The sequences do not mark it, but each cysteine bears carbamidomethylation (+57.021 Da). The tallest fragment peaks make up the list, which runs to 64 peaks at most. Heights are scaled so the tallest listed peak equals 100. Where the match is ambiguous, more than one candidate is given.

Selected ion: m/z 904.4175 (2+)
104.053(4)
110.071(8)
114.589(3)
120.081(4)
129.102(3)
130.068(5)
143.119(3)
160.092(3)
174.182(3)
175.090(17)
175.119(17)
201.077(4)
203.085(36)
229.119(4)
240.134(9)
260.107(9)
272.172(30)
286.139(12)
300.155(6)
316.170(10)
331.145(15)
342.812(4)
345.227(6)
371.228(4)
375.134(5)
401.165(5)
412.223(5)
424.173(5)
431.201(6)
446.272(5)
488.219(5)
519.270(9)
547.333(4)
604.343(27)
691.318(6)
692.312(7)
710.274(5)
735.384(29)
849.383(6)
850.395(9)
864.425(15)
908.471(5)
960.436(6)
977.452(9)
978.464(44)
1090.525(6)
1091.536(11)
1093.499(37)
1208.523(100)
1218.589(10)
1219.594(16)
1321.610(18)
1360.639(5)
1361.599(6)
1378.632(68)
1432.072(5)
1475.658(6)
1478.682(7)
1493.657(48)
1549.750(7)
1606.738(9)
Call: VCAVCGALQSAGDALCR - 0.99
PTMs: only the fixed ones
Molecular formula: C71H122N24O25S3
Backbone bonds with an ion: 10 of 16
Protein match: Alternative splicing type 3 and, putative (TGME49_210980, A0A125YRL4)
Position in protein: 186-202
Precursor neutral mass: 1806.820 Da
Explained peaks:
  175.119 y1 +R
  519.270 y4 +ALC
  691.318 y6 +GD
  849.383 y8 +SA
  977.452 y9 +Q
  1090.525 y10 +L
  1218.589 y12 +GA
  1378.632 y13 +C
  260.107 b2 +VC
  331.145 b3 +A
  431.201 y3-NH3
  960.436 y9-NH3
  1361.599 y13-NH3
  300.155 DAL internal
  1219.594 y12 M+1

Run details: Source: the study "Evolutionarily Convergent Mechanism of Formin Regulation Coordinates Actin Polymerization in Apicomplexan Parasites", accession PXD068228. The sample was taken from Toxoplasma gondii ME49. Sample details: strain: ME49; extract: in-gel tryptic digest. Digested with trypsin. Instrument of acquisition: Orbitrap Eclipse.